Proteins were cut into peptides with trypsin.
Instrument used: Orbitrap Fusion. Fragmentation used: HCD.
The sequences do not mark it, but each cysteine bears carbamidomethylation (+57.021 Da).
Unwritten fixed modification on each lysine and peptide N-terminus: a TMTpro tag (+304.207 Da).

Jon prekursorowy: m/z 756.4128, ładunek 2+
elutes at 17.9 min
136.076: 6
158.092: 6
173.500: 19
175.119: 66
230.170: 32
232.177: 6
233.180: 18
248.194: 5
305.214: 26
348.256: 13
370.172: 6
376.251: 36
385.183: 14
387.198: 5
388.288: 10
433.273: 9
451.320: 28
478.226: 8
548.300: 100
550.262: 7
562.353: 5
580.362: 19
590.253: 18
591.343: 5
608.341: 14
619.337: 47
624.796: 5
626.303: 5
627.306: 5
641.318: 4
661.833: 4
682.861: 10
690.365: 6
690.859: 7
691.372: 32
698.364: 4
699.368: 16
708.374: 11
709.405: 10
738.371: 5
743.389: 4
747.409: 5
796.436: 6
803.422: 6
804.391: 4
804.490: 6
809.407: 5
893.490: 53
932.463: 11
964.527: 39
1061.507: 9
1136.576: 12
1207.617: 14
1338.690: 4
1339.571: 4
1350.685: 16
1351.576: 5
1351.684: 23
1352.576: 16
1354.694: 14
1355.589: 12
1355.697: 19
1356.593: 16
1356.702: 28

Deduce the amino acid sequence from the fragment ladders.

Converting the precursor at m/z 756.4128 (2+) to neutral mass gives 1510.811 Da.

For the y series, read from the C-terminus and start from water plus a proton (19.018):
y1 451.320: +432.302 = K(+304.21)
y2 580.362: +129.042 = E
y3 709.405: +129.043 = E
y4 796.436: +87.031 = S
y5 893.490: +97.054 = P
y6 964.527: +71.037 = A
y8 1136.576: +172.049 = tentatively D + G, order unknown
Gap between the last y ion and the whole peptide (MH+): 375.24 = A with the terminal +304.21

With a proton (1.007) as the starting point, the b ladder from the N-terminus reads:
b1 376.251: +375.244 = A with the terminal +304.21
b2 433.273: +57.022 = G
b3 548.300: +115.027 = D
b4 619.337: +71.037 = A
b6 803.422: +184.085 = tentatively P + S, order unknown
b7 932.463: +129.041 = E
b8 1061.507: +129.044 = E
Delta mass, final b ion to full peptide (MH+ minus water): 432.30 = K(+304.21)

AGDAPSEEK matches; calculated mass 1510.812 Da.

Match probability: 99%
Labelled peaks:
m/z 548.300: b3
m/z 893.490: y5
m/z 619.337: b4
m/z 964.527: y6
m/z 376.251: b1
m/z 451.320: y1
m/z 305.214: tag ion
m/z 580.362: y2
m/z 348.256: a1
m/z 1136.576: y8
m/z 932.463: b7
m/z 709.405: y3
m/z 1061.507: b8
m/z 433.273: b2
m/z 796.436: y4
m/z 803.422: b6
m/z 562.353: y2-H2O
m/z 591.343: a4
m/z 747.409: parent-H2O^2+